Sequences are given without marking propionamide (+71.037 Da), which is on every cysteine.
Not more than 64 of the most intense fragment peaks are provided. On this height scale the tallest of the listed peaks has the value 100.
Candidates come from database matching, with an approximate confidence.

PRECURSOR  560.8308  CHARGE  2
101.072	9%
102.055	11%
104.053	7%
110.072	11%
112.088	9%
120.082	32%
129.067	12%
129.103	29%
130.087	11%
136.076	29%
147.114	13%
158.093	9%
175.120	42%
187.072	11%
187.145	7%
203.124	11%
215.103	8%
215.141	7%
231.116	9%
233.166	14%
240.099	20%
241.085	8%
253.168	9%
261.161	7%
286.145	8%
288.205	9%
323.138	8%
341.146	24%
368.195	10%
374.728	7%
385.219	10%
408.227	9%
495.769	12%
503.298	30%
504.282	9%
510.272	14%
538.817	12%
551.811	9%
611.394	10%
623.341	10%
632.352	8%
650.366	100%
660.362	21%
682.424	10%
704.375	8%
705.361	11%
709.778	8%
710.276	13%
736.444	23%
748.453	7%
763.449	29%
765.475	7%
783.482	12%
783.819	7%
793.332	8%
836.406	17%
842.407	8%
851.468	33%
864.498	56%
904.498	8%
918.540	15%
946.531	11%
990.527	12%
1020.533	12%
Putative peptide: LRDLLATYR
Reliability: very strong
Modified residues: none
Chemical formula: C50H85N15O14
Mass error: +6.2 ppm
Share of listed intensity explained: 30%
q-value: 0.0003
Order not fixed by the main ion series: none
Annotated peaks: 175.120 (y1), 510.272 (y4), 623.341 (y5), 736.444 (y6), 851.468 (y7), 504.282 (y8++), 385.219 (b3), 611.394 (b5), 682.424 (b6), 783.482 (b7), 946.531 (b8), 158.093 (y1-NH3), 990.527 (y8-NH3), 495.769 (y8-NH3++), 253.168 (b2-NH3), 368.195 (b3-NH3), 765.475 (b7-H2O), 918.540 (a8), 112.088 (imm. R-NH3), 136.076 (imm. Y)

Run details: Origin (species): Desulfofundulus sp. TPOSR. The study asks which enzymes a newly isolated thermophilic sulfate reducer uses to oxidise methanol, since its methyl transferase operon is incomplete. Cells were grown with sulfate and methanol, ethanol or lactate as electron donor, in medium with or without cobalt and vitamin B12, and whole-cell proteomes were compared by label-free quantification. Experimental condition: strain: TPOSR (DSM 110707); genome: GCF_011393055.1; material: cells; treatment: lactate (20 mM) as electron donor; time: mid-exponential phase. Peptides were generated by digestion with trypsin. The mass spectrometer used was Orbitrap Exploris 480, with HCD as the fragmentation method.